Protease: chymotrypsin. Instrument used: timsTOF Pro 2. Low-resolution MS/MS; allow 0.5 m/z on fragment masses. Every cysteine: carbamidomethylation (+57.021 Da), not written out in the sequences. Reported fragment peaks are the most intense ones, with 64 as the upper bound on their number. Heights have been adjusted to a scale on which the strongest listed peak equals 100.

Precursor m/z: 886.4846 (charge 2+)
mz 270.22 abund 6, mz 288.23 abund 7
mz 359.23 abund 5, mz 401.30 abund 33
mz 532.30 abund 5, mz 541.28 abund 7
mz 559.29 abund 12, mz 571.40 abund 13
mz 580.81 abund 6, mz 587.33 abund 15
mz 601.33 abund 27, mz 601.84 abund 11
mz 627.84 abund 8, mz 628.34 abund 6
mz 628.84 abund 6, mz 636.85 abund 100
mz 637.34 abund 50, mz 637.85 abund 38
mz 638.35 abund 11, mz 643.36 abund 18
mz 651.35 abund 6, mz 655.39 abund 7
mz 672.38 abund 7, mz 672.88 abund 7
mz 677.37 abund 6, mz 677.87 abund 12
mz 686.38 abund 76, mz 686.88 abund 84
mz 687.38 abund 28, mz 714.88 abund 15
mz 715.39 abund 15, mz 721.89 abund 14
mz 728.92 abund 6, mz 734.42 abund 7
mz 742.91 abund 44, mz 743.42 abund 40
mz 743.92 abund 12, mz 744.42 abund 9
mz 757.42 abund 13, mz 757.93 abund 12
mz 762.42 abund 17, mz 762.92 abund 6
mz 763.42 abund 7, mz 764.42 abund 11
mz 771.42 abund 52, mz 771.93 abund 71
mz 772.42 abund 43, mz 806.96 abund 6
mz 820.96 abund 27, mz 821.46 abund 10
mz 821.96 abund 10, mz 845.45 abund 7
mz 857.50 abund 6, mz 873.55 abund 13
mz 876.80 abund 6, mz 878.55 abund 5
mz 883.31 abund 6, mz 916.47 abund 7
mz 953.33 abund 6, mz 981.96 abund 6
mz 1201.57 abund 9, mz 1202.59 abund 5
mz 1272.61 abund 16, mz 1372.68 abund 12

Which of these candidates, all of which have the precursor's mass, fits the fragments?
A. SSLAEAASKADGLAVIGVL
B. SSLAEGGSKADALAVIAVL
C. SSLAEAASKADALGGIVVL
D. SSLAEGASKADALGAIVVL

Option A: SSLAEAASKADGLAVIGVL.

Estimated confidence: 0.90
Peak assignments: 636.85 (b14 2+), 686.38 (b15 2+), 771.42 (b17 2+), 742.91 (y16 2+ or b16 2+), 401.30 (y4), 601.33 (b13 2+), 820.96 (b18 2+), 643.36 (y14 2+), 1272.61 (b14), 571.40 (y6), 559.29 (b6), 1201.57 (b13), 916.47 (b10), 541.28 (b6-H2O), 845.45 (b9), 1202.59 (b13 isotope), 359.23 (b4)